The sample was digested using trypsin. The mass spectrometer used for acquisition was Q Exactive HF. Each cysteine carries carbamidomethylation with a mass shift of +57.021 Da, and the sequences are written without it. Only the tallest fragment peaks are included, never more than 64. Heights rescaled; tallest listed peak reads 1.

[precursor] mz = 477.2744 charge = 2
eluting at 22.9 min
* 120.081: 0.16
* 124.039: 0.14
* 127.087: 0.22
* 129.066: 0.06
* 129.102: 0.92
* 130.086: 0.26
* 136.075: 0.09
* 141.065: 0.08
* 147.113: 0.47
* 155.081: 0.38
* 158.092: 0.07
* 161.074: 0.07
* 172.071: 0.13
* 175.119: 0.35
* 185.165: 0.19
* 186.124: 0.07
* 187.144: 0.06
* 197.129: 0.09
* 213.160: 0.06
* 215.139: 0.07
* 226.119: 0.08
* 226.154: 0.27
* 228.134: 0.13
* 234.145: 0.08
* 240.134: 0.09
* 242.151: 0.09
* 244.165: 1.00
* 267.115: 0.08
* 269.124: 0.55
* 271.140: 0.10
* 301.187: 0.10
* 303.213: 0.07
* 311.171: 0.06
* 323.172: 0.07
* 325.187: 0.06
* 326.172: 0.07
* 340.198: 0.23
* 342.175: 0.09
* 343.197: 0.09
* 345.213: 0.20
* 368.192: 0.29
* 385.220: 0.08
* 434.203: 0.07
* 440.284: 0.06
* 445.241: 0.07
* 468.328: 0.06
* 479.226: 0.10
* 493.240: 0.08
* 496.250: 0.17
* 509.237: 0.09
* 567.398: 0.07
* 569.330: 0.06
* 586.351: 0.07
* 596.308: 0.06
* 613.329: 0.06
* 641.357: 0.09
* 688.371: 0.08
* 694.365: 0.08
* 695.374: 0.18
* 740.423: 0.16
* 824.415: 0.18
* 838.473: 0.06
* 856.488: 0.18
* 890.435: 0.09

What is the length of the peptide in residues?
Residue count: 9.

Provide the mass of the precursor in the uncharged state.
M = (m/z − 1.00728) × 2 = 952.534 Da.

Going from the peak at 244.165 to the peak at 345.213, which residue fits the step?
Measured gap 101.048 versus residue mass 101.048: a match to threonine (T).

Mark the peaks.
147.113 -> y1 +K | 244.165 -> y2 +P | 345.213 -> y3 +T | 586.351 -> y5 +QL | 856.488 -> y8 +GNV | 155.081 -> b2 +PG | 269.124 -> b3 +N | 368.192 -> b4 +V | 496.250 -> b5 +Q | 129.102 -> y1-H2O | 130.086 -> y1-NH3 | 226.154 -> y2-H2O | 440.284 -> y4-H2O | 569.330 -> y5-NH3 | 838.473 -> y8-H2O | 479.226 -> b5-NH3 | 127.087 -> a2 | 340.198 -> a4 | 172.071 -> GN internal | 187.144 -> LT-CO internal | 197.129 -> LT-H2O internal | 215.139 -> LT internal | 228.134 -> VQ internal | 242.151 -> QL internal | 271.140 -> GNV internal | 325.187 -> QLT-H2O internal | 342.175 -> NVQ internal | 343.197 -> QLT internal

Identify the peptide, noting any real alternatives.
PGNVQLTPK
Conf.: 0.99
Other possibilities: nothing close

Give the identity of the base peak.
m/z 244.165 corresponds to y2, i.e. the last 2 residues (PK), charge 1+.

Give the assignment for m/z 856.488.
For m/z 856.488, the assignment is y8: the last 8 residues (GNVQLTPK), charge 1+.

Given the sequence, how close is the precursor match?
theoretical_mz=477.2744; error=+0.1 ppm.